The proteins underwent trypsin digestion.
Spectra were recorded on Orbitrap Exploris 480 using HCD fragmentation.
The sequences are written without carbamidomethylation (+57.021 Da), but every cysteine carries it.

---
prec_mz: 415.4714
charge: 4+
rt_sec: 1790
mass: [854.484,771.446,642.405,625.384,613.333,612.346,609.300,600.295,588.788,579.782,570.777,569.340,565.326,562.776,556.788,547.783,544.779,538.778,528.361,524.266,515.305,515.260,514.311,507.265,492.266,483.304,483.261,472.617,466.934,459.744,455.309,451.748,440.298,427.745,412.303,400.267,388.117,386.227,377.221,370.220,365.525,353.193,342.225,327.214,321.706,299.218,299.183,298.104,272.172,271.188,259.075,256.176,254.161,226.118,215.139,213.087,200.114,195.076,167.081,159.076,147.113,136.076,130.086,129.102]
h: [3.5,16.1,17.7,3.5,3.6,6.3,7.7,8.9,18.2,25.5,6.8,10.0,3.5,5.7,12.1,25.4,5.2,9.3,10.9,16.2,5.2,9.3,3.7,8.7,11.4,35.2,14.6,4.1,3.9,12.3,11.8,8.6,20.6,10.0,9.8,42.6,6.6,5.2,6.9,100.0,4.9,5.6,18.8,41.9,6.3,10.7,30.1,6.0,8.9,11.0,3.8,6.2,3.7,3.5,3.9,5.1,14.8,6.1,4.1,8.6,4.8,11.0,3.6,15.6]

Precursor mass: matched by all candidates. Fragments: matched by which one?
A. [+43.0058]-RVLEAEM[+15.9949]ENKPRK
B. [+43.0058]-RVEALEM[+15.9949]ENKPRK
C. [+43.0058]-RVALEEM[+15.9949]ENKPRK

Chosen: C ([+43.0058]-RVALEEM[+15.9949]ENKPRK).

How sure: probable
Fragment annotation: 129.10 is y1-H2O | 130.09 is y1-NH3 | 147.11 is y1 | 200.11 is b1 | 254.16 is PR internal | 271.19 is a2 | 299.18 is b2 | 321.71 is y5 2+ | 342.23 is a3 | 353.19 is b3-NH3 | 370.22 is b3 | 377.22 is y6-H2O 2+ | 386.23 is y6 2+ | 400.27 is y3 | 427.75 is y7-CH4SO 2+ | 455.31 is a4 | 459.74 is y7 2+ | 483.30 is b4 | 492.27 is y8-CH4SO 2+ | 515.26 is y8-H2O 2+ | 524.27 is y8 2+ | 528.36 is y4 | 556.79 is y9-CH4SO 2+ | 579.78 is y9-H2O 2+ | 588.79 is y9 2+ | 612.35 is b5 | 625.38 is y5-NH3 | 642.41 is y5 | 771.45 is y6 | 854.48 is y7-CH4SO